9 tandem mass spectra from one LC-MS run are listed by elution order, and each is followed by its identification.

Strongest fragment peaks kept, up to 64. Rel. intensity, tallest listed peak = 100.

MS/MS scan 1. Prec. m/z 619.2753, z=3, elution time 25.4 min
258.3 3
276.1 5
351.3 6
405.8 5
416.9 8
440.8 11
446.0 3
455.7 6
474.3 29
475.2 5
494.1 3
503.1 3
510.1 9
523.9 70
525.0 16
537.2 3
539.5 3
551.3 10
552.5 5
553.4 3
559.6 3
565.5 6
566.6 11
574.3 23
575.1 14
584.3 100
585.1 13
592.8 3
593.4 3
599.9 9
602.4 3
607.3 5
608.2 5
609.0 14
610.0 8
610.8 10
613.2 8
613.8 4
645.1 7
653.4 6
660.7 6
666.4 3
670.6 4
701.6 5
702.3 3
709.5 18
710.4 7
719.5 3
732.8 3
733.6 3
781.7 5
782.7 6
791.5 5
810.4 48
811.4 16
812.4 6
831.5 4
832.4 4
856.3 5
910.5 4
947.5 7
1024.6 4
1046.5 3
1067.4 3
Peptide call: RHPFYMDVTSAC[+57.0215]DEK - near certain, 99%
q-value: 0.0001
Observed mass: 1854.804 Da
Annotation:
m/z 258.3: y2-H2O
m/z 405.8: y7++
m/z 416.9: b6++
m/z 474.3: b7++
m/z 523.9: b8++
m/z 551.3: y4
m/z 574.3: b9++
m/z 609.0: b10-H2O++
m/z 653.4: b11++
m/z 709.5: y6
m/z 710.4: y6 isotope
m/z 810.4: y7
m/z 811.4: y7 isotope
m/z 832.4: b6
m/z 947.5: b7
m/z 1024.6: y9
m/z 1046.5: b8

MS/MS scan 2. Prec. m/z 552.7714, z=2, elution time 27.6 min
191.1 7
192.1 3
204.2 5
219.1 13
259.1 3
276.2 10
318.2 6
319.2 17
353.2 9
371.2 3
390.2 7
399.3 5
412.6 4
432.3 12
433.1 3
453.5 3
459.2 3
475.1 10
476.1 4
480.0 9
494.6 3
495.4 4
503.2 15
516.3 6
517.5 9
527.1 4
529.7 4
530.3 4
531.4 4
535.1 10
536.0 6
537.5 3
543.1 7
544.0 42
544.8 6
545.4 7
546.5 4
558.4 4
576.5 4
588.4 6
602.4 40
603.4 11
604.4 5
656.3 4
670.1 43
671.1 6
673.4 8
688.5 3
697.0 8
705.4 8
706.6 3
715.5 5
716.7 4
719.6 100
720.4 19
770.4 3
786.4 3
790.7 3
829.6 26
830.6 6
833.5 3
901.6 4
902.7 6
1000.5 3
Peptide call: DC[+57.0215]NLGLLDGK - near certain, 99%
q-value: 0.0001
Protein's organism: Eubacterium limosum
Observed mass: 1103.528 Da
Annotation:
m/z 204.2: y2
m/z 276.2: b2
m/z 319.2: y3
m/z 390.2: b3
m/z 432.3: y4
m/z 433.1: y4 isotope
m/z 475.1: a4
m/z 495.4: y9++
m/z 503.2: b4
m/z 544.0: precursor-H2O++
m/z 545.4: y5
m/z 602.4: y6
m/z 603.4: y6 isotope
m/z 656.3: b6-NH3
m/z 673.4: b6
m/z 715.5: y7
m/z 786.4: b7
m/z 829.6: y8
m/z 830.6: y8 isotope
m/z 901.6: b8

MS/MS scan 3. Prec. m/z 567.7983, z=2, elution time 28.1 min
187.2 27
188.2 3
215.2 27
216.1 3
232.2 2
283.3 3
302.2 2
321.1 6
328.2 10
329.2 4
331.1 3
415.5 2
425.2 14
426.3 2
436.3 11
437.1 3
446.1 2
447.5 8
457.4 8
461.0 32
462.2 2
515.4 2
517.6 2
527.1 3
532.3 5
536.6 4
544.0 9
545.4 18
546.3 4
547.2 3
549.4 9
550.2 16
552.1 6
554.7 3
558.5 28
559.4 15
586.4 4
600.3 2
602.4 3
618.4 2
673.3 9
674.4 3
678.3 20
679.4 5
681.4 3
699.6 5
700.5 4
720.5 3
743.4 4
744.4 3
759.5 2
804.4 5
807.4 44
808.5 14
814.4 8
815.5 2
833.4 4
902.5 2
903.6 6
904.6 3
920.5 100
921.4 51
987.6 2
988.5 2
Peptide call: TLIEELDSSK - near certain, 99%
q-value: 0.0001
Protein's organism: Eubacterium limosum
Observed mass: 1133.582 Da
Annotation:
m/z 187.2: a2
m/z 215.2: b2
m/z 321.1: y3
m/z 328.2: b3
m/z 436.3: y4
m/z 437.1: y4 isotope
m/z 457.4: b4
m/z 461.0: y8++
m/z 532.3: y5-NH3
m/z 549.4: y5
m/z 586.4: b5
m/z 678.3: y6
m/z 679.4: y6 isotope
m/z 681.4: b6-H2O
m/z 807.4: y7
m/z 808.5: y7 isotope
m/z 814.4: b7
m/z 815.5: b7 isotope
m/z 902.5: y8-H2O
m/z 920.5: y8
m/z 921.4: y8 isotope
m/z 988.5: b9

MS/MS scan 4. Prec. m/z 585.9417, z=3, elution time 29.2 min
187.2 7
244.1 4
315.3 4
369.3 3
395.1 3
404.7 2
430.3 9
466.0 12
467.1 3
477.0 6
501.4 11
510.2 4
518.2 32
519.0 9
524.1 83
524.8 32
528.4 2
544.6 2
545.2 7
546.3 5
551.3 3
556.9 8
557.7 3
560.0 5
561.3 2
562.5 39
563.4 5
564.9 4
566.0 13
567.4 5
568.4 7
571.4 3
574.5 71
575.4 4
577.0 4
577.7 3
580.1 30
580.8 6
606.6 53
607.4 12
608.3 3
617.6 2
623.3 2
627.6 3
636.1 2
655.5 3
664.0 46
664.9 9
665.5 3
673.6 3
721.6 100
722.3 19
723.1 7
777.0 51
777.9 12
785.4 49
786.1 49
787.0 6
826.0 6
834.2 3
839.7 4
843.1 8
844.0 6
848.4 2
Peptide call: ADQDDPIAAWHQFNK - near certain, 99%
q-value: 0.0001
Observed mass: 1754.803 Da
Annotation:
m/z 187.2: b2
m/z 315.3: b3
m/z 430.3: b4 or y6++
m/z 466.0: y7++
m/z 501.4: y8++
m/z 524.1: y13+++
m/z 545.2: b5
m/z 562.5: y14+++
m/z 580.1: precursor-H2O+++
m/z 606.6: y10++
m/z 664.0: y11++
m/z 721.6: y12++
m/z 785.4: y13++
m/z 843.1: y14++

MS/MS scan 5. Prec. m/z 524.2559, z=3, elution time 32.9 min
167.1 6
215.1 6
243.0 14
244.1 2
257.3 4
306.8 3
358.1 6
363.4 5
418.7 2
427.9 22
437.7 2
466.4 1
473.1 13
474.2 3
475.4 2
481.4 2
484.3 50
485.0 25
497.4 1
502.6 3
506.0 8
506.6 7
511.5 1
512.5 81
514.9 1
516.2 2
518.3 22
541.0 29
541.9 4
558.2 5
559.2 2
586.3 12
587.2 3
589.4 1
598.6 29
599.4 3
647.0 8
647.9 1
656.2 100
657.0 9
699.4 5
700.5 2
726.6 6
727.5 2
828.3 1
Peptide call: EMDDLLELVGGSHR - near certain, 99%
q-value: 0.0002
Observed mass: 1569.746 Da
Annotation:
m/z 243.0: b2-H2O
m/z 257.3: y5++
m/z 306.8: y6++
m/z 358.1: b3-H2O
m/z 363.4: y7++
m/z 418.7: y8-H2O++
m/z 427.9: y8++
m/z 473.1: b4-H2O
m/z 474.2: b4-H2O isotope
m/z 484.3: y9++
m/z 518.3: precursor-H2O+++
m/z 541.0: y10++
m/z 558.2: b10++
m/z 586.3: b5-H2O
m/z 587.2: b5-H2O isotope
m/z 598.6: y11++
m/z 647.0: y12-H2O++
m/z 656.2: y12++

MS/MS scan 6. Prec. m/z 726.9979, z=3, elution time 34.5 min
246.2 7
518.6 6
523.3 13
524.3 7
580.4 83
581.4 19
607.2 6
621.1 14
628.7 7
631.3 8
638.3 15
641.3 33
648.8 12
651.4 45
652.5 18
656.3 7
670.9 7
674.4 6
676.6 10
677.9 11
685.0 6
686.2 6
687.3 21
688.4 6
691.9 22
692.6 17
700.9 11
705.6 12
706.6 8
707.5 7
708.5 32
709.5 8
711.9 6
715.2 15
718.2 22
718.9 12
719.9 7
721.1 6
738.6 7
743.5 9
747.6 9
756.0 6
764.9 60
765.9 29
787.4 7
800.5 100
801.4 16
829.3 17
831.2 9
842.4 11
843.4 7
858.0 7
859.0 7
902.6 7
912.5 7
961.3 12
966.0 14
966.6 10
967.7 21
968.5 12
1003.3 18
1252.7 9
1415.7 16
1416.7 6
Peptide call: TFAFGYEESYGYLAGNYAR - near certain, 99%
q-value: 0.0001
Observed mass: 2177.972 Da
Annotation:
m/z 246.2: y2
m/z 523.3: y4
m/z 580.4: y5
m/z 581.4: y5 isotope
m/z 651.4: y6
m/z 652.5: y6 isotope
m/z 687.3: b6
m/z 688.4: b6 isotope
m/z 708.5: b12++
m/z 756.0: b13-H2O++
m/z 764.9: b13++
m/z 800.5: b14++
m/z 829.3: b15++
m/z 966.0: y17++
m/z 967.7: b17++
m/z 1003.3: b18++
m/z 1252.7: b11
m/z 1415.7: b12
m/z 1416.7: b12 isotope

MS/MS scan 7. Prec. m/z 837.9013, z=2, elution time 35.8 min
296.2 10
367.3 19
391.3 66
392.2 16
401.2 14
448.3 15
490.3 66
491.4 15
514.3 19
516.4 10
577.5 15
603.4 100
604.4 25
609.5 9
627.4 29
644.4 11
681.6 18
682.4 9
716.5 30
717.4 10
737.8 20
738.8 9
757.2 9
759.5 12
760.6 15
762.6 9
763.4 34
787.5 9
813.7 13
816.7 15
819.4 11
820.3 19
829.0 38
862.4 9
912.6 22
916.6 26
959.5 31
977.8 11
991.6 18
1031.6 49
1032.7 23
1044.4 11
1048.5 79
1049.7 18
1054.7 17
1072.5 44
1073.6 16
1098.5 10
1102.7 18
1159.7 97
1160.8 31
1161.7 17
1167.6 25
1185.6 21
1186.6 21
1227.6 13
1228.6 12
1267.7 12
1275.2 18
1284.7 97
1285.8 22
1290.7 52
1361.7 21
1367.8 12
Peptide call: DDAVLIGEVWEDASR - near certain, 99%
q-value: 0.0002
Observed mass: 1673.788 Da
Annotation:
m/z 401.2: b4
m/z 448.3: y4
m/z 514.3: b5
m/z 577.5: y5
m/z 609.5: b6-H2O
m/z 627.4: b6
m/z 763.4: y6
m/z 829.0: precursor-H2O++
m/z 862.4: y7
m/z 912.6: b9
m/z 991.6: y8
m/z 1048.5: y9
m/z 1098.5: b10
m/z 1227.6: b11
m/z 1228.6: b11 isotope

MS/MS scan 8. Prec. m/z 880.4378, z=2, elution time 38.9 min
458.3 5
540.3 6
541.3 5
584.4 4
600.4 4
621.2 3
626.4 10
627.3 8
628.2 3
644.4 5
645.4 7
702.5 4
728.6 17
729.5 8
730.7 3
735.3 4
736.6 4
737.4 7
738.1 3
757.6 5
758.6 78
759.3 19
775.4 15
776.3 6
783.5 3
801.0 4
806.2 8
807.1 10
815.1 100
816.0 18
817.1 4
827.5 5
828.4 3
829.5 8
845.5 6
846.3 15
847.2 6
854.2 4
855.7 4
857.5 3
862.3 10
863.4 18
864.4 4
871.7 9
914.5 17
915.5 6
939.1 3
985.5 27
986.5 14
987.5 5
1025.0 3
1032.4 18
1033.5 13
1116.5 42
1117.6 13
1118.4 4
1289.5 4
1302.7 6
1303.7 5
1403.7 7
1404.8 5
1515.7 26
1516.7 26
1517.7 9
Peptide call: NIETWMAGEQQNIIL - near certain, 99%
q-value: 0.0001
Observed mass: 1758.861 Da
Annotation:
m/z 458.3: b4
m/z 600.4: y5
m/z 626.4: b5-H2O
m/z 644.4: b5
m/z 728.6: y6
m/z 729.5: y6 isotope
m/z 775.4: b6
m/z 776.3: b6 isotope
m/z 846.3: b7
m/z 847.2: b7 isotope
m/z 857.5: y7
m/z 871.7: precursor-H2O++
m/z 914.5: y8
m/z 915.5: y8 isotope
m/z 985.5: y9
m/z 986.5: y9 isotope
m/z 1032.4: b9
m/z 1033.5: b9 isotope
m/z 1116.5: y10
m/z 1117.6: y10 isotope
m/z 1302.7: y11
m/z 1303.7: y11 isotope
m/z 1403.7: y12
m/z 1404.8: y12 isotope
m/z 1515.7: b13
m/z 1516.7: b13 isotope

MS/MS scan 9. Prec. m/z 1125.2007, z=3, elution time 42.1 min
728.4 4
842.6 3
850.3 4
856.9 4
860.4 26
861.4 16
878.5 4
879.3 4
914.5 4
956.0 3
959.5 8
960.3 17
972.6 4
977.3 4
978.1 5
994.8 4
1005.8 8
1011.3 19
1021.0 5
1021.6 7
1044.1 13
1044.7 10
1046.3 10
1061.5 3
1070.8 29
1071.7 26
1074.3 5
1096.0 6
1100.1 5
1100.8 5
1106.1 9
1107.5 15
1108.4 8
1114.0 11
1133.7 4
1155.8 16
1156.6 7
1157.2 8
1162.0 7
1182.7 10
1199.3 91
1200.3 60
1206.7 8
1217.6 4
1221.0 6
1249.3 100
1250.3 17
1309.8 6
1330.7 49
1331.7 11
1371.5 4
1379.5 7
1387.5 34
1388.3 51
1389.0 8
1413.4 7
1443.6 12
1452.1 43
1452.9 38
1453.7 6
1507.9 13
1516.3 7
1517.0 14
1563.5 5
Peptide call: EDVQENYVSAVVEDTELFLSMDELVDKEK - very likely, 90%
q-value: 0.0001
Protein's organism: Eubacterium limosum
Observed mass: 3372.580 Da
Annotation:
m/z 842.6: y7-H2O
m/z 860.4: y7
m/z 861.4: y7 isotope
m/z 878.5: b7
m/z 959.5: b8-H2O
m/z 960.3: b8-NH3
m/z 977.3: b8
m/z 1021.0: y17++
m/z 1044.1: y27+++
m/z 1046.3: b9-H2O
m/z 1070.8: y18++
m/z 1107.5: a10
m/z 1155.8: y20++
m/z 1199.3: y21++
m/z 1217.6: b11-NH3
m/z 1387.5: y24++
m/z 1452.1: y25++

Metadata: Taxon: Eubacterium limosum. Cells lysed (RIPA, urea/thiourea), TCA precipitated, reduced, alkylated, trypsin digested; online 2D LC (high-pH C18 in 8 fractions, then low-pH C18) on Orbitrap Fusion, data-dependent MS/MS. Digested with trypsin. Recorded on Orbitrap Fusion. MS2 resolution: low (0.5 m/z tolerance).